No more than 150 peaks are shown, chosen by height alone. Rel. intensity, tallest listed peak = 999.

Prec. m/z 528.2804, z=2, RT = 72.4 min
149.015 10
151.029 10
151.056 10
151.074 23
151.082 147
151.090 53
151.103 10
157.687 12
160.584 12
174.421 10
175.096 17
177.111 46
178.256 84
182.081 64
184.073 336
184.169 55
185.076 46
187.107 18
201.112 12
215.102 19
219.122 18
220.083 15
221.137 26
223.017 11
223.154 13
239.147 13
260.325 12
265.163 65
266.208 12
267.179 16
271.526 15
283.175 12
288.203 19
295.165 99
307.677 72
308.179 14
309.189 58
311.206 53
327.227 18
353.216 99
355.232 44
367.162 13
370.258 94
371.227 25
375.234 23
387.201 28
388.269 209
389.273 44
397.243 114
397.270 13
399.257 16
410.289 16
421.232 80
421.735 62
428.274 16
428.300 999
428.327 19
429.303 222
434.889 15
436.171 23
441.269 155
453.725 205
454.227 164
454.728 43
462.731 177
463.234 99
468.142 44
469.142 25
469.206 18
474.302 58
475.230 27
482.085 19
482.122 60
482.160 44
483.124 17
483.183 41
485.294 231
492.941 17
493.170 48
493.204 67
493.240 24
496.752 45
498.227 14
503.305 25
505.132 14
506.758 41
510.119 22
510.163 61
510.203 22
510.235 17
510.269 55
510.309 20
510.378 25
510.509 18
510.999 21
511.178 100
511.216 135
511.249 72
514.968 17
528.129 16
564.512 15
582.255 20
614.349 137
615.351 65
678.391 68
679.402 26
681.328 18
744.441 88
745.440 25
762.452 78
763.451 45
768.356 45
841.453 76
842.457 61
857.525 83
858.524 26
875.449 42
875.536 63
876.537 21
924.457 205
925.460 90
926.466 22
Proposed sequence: DVYGFVSRI
Estimated probability: 0.99
Not ruled out: nothing close
Molecular formula: C49H74N12O14 | Theoretical neutral mass: 1054.5447 Da | Precursor error: +1.4 ppm | Protein: Receptor-type tyrosine-protein phosphatase alpha (PTPRA, P18433) | Protein positions: 469-477 | Organism: Homo sapiens
Identified fragments:
| m/z | ion |
|---|---|
| 453.725 | b(8)-H2O++ |
| 924.457 | b(8) |
| 462.731 | b(8)++ |
| 454.227 | b(8)-H2O++ isotope |
| 463.234 | b(8)++ isotope |
| 925.460 | b(8) isotope |
| 421.232 | y(7)++ |
| 841.453 | y(7) |
| 678.391 | y(6) |
| 421.735 | y(7)++ isotope |
| 842.457 | y(7) isotope |
| 474.302 | y(4) |
| 768.356 | b(7) |
| 454.728 | b(8)-H2O++ 2nd isotope |
| 375.234 | y(3) |
| 926.466 | b(8) 2nd isotope |
| 582.255 | b(5) |
| 288.203 | y(2) |
| 215.102 | b(2) |
| 187.107 | a(2) |
| 681.328 | b(6) |

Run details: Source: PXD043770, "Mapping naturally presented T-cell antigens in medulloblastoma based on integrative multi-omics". Sample from Homo sapiens. Recorded for this sample: material: brain tumor tissue; clinical group: medulloblastoma; extract: HLA class I immunoprecipitation (W6/32). Enzyme field: none; sample not digested. The fragmentation method was CID, and the measurements were made on Orbitrap Fusion Lumos.